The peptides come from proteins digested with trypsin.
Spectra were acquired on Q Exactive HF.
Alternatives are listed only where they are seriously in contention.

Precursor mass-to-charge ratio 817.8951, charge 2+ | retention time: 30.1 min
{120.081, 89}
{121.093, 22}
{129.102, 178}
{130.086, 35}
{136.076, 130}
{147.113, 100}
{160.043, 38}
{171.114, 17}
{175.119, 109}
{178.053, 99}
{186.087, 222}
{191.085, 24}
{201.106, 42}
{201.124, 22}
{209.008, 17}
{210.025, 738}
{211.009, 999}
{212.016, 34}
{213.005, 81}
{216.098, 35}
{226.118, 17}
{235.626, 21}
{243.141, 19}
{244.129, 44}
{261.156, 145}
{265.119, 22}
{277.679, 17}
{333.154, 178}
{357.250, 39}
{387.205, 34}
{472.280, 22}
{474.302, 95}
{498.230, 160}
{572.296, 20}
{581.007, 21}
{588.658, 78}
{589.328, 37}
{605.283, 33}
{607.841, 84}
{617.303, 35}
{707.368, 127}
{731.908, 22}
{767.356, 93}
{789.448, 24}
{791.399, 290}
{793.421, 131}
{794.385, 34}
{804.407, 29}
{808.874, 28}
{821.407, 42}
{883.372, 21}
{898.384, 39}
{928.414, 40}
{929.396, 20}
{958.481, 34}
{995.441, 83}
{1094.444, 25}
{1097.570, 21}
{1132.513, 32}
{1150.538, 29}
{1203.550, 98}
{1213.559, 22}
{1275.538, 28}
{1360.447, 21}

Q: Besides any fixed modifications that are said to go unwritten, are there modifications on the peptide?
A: Yes; propionamide on C6.

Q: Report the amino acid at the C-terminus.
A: K (lysine).

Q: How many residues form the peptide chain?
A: Number of residues: 14.

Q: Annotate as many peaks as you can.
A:
- 120.081: F immonium
- 129.102: y1-H2O
- 130.086: y1-NH3
- 136.076: Y immonium
- 147.113: y1
- 186.087: b2
- 243.141: y2-H2O
- 244.129: y2-NH3
- 261.156: y2
- 333.154: b3
- 707.368: y6
- 808.874: p-H2O^2+
- 821.407: y7
- 928.414: b8
- 958.481: y8
- 1132.513: y9
- 1203.550: y10
- 1275.538: b11

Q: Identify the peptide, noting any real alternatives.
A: {"ANFVAC(+71.04)HNPSYVNK": 0.90}

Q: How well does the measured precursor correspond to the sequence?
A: Taking 817.8908 as the calculated m/z, the error equals +5.2 ppm.